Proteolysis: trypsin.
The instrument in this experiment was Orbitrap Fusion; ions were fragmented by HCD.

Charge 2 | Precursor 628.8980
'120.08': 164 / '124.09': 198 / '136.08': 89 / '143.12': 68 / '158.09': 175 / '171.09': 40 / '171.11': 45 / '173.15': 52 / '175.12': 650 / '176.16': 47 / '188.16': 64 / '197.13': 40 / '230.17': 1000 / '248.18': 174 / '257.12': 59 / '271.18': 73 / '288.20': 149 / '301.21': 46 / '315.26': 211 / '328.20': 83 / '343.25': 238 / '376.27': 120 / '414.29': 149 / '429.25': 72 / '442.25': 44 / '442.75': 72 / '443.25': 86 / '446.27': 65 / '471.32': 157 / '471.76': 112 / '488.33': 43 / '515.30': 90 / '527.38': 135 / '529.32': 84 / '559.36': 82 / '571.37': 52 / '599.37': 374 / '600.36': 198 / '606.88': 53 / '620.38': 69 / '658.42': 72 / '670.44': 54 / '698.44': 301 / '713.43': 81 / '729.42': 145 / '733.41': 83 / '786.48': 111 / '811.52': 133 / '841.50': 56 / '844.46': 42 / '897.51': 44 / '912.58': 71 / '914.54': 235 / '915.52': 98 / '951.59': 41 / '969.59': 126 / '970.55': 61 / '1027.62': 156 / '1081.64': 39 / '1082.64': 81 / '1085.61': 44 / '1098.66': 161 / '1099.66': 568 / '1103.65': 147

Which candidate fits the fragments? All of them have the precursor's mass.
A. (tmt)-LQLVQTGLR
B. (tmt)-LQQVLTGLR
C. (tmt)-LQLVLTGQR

Option B.

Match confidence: very strong
Fragment annotation: 143.12 (int(GL-CO)), 158.09 (y1-NH3), 171.11 (int(GL)), 175.12 (y1), 230.17 (whole tag), 257.12 (int(QQ)), 271.18 (y2-NH3), 288.20 (y2), 315.26 (a1), 328.20 (y3-NH3), 343.25 (b1), 429.25 (y4-NH3), 446.27 (y4), 559.36 (y5), 571.37 (a3), 599.37 (b3), 620.38 (p-NH3++), 658.42 (y6), 670.44 (a4), 698.44 (b4), 786.48 (y7), 811.52 (b5), 897.51 (y8-NH3), 912.58 (b6), 914.54 (y8), 951.59 (b7-H2O), 969.59 (b7)